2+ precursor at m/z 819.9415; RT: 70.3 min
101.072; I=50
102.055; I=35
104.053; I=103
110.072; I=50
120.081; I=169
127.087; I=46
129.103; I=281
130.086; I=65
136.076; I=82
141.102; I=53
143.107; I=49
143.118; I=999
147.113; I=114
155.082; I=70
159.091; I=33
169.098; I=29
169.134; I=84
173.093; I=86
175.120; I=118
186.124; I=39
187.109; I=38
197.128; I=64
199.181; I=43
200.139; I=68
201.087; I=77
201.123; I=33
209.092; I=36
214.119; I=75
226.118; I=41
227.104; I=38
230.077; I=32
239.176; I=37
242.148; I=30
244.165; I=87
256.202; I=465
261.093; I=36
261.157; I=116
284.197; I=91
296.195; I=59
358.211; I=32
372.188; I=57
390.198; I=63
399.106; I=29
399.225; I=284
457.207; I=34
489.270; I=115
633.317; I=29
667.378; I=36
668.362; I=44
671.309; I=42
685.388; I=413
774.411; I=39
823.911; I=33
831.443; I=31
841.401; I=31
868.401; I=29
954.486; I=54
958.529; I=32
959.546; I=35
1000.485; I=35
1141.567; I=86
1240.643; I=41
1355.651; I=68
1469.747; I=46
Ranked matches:
- [Carbamidomethyl]-ILDVNDNIPVVENK: 75%
Precursor neutral mass: 1637.868 Da
Assignments: y1 147.113, y2 261.157, y3 390.198, y4 489.270, y6 685.388, y10 1141.567, y11 1240.643, b2 284.197, b3 399.225, b7 841.401, b8 954.486, y1-H2O 129.103, y1-NH3 130.086, y3-H2O 372.188, y6-H2O 667.378, y6-NH3 668.362, a1 143.118, a2 256.202, int PV-CO 169.134, int VN-CO 186.124, int PV 197.128, int VN 214.119, int ND 230.077, int PVV 296.195, int NDNI 457.207, E immonium 102.055

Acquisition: The study's record names Escherichia coli and Homo sapiens. The study presents Orthogonal Organic Phase Separation (OOPS), a method that enriches RNA-binding proteins from the interface of an acid guanidinium-phenol-chloroform extraction, for proteomics. It is applied to human cell lines and E. coli, including UV-crosslinked versus non-crosslinked samples and a cell-cycle arrest model. UV crosslinking of cells, OOPS interface enrichment of RNA-protein complexes, RNase release of proteins, tryptic digestion; nanoLC C18 50 cm, data-dependent top-20 HCD on Q Exactive (HEK293) or Orbitrap Lumos. Sample details: strain: HEK-293; material: cells; method: Q Exactive, data-dependent HCD, unlabeled. Proteolytic enzyme: trypsin. MS/MS fragmentation: HCD.